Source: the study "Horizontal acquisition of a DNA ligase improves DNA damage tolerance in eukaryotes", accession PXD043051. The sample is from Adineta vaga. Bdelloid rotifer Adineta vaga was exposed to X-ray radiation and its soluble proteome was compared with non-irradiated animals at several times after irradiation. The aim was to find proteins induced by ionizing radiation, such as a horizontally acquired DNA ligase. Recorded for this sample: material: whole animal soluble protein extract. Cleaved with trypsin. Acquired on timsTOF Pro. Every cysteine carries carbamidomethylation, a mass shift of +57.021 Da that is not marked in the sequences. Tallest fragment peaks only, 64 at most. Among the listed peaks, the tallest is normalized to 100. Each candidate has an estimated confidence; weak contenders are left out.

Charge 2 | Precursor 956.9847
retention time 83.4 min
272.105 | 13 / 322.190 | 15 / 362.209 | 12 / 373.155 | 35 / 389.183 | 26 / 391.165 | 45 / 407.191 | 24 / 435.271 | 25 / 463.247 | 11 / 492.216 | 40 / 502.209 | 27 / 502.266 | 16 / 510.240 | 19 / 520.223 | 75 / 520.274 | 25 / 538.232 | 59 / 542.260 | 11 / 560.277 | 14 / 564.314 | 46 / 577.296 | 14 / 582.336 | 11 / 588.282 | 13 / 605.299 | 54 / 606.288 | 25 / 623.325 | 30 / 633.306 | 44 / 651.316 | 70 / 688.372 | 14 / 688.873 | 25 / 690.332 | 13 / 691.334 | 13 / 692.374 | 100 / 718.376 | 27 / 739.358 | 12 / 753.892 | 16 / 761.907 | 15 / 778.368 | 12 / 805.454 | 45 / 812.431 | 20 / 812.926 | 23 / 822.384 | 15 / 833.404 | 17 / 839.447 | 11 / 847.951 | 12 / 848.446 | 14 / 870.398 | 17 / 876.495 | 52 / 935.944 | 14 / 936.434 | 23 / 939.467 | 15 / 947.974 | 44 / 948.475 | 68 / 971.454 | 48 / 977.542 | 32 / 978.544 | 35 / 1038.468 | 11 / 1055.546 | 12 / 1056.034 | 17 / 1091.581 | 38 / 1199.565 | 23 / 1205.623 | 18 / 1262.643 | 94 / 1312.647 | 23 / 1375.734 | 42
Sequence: no confident match
Precursor neutral mass: 1911.955 Da